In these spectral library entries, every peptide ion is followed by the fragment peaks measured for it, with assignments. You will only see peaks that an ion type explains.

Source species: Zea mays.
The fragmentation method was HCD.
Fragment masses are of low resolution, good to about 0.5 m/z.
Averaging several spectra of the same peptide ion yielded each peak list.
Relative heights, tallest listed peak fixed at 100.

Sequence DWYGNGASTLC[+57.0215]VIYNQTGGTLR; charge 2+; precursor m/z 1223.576
136.0	25	Y immonium
159.2	20	W immonium
175.1	20	y(1)
274.1	18	a(2)
284.3	10	b(2)-H2O
302.1	22	b(2)
446.3	17	y(4)
503.4	26	y(5)
604.6	32	y(6)
605.4	15	y(6) isotope
676.4	22	b(6)-NH3
732.5	26	y(7)
747.4	27	b(7)-NH3
764.5	15	b(7)
846.5	50	y(8)
847.4	34	y(8) isotope
851.3	10	b(8)
992.6	9	y(9)-NH3
1009.6	100	y(9)
1010.6	49	y(9) isotope
1122.7	78	y(10)
1123.7	34	y(10) isotope
1364.8	12	y(12)-NH3
1381.8	68	y(12)
1382.8	56	y(12) isotope
1494.9	44	y(13)
1496.0	21	y(13) isotope
1596.0	15	y(14)
1596.9	17	y(14) isotope
1683.1	34	y(15)
1684.0	25	y(15) isotope
1810.9	14	y(17)
1812.1	10	y(17) isotope
Confidence: 0.99

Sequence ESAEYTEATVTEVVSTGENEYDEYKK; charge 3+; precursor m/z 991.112
130.1	14	y(1)-NH3
147.1	19	y(1)
199.1	28	b(2)-H2O
270.1	28	b(3)-H2O
284.2	16	y(4) 2+
288.2	22	b(3)
399.2	34	b(4)-H2O
562.4	18	b(5)-H2O
567.3	16	y(4)
663.4	17	b(6)-H2O
682.5	16	y(5)
781.2	16	y(13) 2+
845.5	19	y(6)
942.2	100	b(18) 2+ or y(25)-H2O 3+
946.3	21	y(16) 2+
1046.4	27	y(18) 2+
1081.8	29	y(19) 2+
1088.6	14	y(8)
1146.4	36	y(20) 2+
1196.8	35	y(21) 2+
1274.6	51	y(10)
1275.6	17	y(10) isotope
1375.7	30	y(11)
1462.8	76	y(12)
1463.7	48	y(12) isotope
1561.8	57	y(13)
1562.8	32	y(13) isotope
1660.9	20	y(14)
1662.0	14	y(14) isotope
1890.9	17	y(16)
Confidence: 0.99